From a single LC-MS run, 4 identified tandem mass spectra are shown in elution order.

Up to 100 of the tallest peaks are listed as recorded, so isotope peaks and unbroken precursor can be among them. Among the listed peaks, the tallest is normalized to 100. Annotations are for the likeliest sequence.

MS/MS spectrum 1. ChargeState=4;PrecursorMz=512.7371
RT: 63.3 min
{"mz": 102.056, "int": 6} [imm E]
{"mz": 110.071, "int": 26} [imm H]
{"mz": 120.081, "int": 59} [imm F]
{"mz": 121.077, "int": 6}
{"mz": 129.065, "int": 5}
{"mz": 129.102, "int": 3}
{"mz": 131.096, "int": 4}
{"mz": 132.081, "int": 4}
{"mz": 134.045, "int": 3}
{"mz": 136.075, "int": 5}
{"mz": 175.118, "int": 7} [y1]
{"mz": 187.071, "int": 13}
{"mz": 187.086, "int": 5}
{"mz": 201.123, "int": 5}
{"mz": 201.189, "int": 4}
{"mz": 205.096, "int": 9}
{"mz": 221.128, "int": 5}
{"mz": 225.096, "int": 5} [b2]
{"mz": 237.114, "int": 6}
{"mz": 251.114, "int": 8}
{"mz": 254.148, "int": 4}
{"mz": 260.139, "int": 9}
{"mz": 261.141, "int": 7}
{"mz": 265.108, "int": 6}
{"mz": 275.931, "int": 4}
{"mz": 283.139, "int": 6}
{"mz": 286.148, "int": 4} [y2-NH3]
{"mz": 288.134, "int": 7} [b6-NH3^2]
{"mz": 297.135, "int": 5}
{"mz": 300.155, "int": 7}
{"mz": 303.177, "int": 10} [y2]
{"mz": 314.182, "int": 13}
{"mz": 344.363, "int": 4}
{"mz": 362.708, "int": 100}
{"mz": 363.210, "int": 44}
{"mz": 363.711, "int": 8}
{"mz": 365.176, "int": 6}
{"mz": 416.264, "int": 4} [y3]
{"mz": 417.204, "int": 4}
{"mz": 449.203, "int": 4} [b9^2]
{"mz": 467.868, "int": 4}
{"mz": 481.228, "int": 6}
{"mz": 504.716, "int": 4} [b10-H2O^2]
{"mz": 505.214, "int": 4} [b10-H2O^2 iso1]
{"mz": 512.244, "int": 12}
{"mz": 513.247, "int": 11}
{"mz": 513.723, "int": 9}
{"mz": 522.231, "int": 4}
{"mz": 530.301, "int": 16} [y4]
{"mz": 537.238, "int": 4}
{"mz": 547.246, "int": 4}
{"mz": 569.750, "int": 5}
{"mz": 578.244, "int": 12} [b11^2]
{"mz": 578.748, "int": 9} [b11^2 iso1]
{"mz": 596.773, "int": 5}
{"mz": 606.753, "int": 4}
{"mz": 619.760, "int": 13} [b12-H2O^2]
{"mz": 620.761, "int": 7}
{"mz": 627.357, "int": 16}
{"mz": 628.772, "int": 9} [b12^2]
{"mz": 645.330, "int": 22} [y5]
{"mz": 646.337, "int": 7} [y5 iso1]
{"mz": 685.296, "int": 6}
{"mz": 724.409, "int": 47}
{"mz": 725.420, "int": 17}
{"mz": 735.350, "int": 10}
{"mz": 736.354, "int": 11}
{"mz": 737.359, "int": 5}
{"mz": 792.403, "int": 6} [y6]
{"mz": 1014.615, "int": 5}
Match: HSGRPGGM(ox)TEETFDNLQR - 0.98
Formula: C83H130N28O31S; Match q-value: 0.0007; Protein match: Large ribosomal subunit protein uL13c (LOC112276834, A0A2K1IH94); Protein's organism: Physcomitrium patens

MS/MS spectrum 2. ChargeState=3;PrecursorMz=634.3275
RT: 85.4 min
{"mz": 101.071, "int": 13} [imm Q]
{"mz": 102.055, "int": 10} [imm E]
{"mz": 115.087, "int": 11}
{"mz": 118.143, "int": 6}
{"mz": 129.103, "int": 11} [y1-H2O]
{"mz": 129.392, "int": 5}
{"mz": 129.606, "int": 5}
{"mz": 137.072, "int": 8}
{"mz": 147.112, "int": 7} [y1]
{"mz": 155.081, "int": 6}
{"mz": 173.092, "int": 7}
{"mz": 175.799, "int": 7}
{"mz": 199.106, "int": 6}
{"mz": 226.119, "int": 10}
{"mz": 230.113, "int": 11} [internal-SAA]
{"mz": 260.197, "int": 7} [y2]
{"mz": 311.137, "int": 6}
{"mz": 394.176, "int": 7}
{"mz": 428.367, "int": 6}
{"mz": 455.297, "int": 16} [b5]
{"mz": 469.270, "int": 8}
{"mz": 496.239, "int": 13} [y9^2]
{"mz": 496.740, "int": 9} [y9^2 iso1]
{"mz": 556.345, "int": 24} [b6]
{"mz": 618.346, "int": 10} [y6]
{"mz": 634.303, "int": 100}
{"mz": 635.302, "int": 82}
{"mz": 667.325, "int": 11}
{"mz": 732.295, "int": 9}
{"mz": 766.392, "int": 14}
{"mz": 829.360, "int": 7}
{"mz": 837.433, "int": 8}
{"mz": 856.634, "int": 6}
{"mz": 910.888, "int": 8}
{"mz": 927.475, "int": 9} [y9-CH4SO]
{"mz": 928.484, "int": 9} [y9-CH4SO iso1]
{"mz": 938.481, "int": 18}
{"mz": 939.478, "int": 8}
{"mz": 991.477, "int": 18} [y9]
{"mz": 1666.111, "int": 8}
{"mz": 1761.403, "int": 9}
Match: KGVAVTPQEPEM(ox)SAAELK - 0.90
Formula: C81H137N21O29S; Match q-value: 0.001; Protein match: Uncharacterized protein (LOC112281643, A0A2K1KN72); Protein's organism: Physcomitrium patens

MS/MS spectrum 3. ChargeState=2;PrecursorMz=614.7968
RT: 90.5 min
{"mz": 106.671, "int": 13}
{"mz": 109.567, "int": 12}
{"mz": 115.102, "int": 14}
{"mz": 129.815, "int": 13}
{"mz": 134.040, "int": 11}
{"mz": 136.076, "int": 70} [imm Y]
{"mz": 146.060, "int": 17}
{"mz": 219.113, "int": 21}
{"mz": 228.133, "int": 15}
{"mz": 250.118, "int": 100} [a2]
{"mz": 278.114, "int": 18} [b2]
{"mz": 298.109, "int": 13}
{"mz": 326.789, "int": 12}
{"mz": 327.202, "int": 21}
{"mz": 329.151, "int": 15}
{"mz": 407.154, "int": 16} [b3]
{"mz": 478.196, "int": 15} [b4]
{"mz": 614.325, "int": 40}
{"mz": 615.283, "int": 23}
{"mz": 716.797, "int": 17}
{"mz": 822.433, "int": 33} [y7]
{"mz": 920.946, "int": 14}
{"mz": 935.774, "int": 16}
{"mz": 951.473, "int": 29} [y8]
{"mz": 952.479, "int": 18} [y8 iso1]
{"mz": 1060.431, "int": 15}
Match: NYEAYQEALK - 0.90
Formula: C55H81N13O19; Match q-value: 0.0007; Protein match: diaminopimelate decarboxylase (LOC112275933, A0A2K1IJN2); Protein's organism: Physcomitrium patens

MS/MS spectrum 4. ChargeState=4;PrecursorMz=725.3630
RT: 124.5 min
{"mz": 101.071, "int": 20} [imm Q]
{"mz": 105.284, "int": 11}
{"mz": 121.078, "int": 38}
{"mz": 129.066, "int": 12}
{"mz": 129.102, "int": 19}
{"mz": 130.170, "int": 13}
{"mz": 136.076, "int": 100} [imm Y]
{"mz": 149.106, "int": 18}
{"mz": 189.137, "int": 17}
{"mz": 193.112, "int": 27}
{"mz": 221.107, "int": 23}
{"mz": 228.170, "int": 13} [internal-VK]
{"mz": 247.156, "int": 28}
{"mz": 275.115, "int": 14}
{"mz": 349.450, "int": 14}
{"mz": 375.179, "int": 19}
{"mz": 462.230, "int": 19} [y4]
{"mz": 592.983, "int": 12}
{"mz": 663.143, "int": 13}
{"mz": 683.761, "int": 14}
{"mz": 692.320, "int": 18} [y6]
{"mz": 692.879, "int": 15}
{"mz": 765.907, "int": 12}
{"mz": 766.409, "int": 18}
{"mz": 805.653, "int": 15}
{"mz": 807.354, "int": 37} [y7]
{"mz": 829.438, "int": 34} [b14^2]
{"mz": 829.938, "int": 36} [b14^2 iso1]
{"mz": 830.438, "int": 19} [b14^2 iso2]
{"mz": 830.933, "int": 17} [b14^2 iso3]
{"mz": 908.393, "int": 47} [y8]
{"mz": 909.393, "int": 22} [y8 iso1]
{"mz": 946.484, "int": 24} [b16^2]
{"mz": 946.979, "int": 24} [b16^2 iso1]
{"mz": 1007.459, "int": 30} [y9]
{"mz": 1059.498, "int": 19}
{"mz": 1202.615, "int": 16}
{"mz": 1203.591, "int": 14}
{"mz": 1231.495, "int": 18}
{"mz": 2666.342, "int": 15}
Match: EVVKPTVWHPEVQQYAVTDTETGER - 0.90
Formula: C128H196N34O43; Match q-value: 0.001; Protein match: Peptidase M3A/M3B catalytic domain-containing protein (LOC112295983, A9T684); Protein's organism: Physcomitrium patens

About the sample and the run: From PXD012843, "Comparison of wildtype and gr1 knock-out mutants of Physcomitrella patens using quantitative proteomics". The sample originates from Physcomitrium patens. Sample details: material: protonema; treatment: low light; mixed genotypes: wild type background (plastid roGFP2 sensor line) and gr1 knockout. The digest was prepared with trypsin. Instrument: Q Exactive; fragmentation: HCD.